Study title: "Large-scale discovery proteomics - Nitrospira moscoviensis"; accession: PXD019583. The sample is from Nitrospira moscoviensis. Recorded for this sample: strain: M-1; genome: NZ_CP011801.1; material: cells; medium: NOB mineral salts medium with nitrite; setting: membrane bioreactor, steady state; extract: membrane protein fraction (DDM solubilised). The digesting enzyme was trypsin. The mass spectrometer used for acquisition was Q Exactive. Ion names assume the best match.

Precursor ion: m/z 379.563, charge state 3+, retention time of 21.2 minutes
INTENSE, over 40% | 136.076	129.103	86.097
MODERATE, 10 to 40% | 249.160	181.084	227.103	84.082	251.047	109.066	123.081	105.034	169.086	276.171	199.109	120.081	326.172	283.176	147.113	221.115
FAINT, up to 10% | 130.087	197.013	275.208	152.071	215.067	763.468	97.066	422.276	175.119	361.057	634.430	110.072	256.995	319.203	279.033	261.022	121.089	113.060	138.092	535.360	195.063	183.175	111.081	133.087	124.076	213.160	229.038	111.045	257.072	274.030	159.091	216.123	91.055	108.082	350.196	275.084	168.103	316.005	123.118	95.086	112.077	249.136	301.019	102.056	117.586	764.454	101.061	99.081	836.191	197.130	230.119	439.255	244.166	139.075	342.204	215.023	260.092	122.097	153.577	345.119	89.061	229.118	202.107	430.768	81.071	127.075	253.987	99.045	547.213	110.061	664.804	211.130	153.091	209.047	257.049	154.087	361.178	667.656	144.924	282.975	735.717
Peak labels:
84.08 → imm(K-NH3)
86.10 → imm(L/I)
102.06 → imm(E)
120.08 → imm(F)
129.10 → y1-H2O
130.09 → y1-NH3
136.08 → imm(Y)
147.11 → y1
249.16 → a2
275.21 → y2
326.17 → int PEV
342.20 → int EVI
422.28 → y3
430.77 → y7++
439.26 → int LPEV
535.36 → y4
634.43 → y5
763.47 → y6
Assignment: YLPEVIFKK
Assignment confidence: 0.99
PTMs: none
Monoisotopic mass: 1135.6641 Da
Share of listed intensity explained: 43%
Bond coverage: 7 of 8
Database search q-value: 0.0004
Source protein: Ribosome-binding factor A (rbfA, A0A0K2GIT8)
Position in protein: 103-111
Organism: Nitrospira moscoviensis
Order not fixed by the main ion series: Y1-L2